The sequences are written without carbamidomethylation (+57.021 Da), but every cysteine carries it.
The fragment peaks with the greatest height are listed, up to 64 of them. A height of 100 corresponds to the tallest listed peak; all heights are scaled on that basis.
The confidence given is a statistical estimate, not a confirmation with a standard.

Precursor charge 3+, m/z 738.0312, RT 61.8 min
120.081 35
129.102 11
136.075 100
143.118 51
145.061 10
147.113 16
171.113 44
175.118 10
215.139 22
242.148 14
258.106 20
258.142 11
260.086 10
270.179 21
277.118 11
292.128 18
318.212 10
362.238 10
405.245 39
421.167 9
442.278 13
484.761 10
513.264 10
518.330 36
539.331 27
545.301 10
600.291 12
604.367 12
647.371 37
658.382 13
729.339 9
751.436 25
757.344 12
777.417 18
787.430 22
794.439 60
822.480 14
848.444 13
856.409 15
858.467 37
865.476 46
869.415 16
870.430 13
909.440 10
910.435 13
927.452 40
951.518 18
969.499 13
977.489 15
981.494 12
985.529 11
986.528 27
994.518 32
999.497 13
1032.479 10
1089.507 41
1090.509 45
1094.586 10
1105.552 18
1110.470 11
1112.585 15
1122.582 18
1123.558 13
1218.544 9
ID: GIVDQSQQAYQEAFEISK[Carbamyl]K (90%)
Calculated mass: 2211.0808 Da; Mass error: -4.1 ppm; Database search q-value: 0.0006; Species: Homo sapiens; Measured neutral mass: 2211.072 Da; Order taken from the database: G1-I2, D4-Q5
Ions assigned:
147.113	y1
318.212	y2
405.245	y3
518.330	y4
647.371	y5
794.439	y6
865.476	y7
994.518	y8
1122.582	y9
171.113	b2
270.179	b3
513.264	b5
600.291	b6
856.409	b8
927.452	b9
1090.509	b10
129.102	y1-H2O
777.417	y6-NH3
848.444	y7-NH3
977.489	y8-NH3
1105.552	y9-NH3
909.440	b9-H2O
910.435	b9-NH3
143.118	a2
258.106	int(QE)
277.118	int(FE)
292.128	int(YQ)
120.081	imm F
136.075	imm Y

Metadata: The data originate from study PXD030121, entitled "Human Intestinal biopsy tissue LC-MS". Source organism: Homo sapiens. Cleavage enzyme: trypsin. Fragmentation was carried out by HCD, with Orbitrap Exploris 480 as the instrument.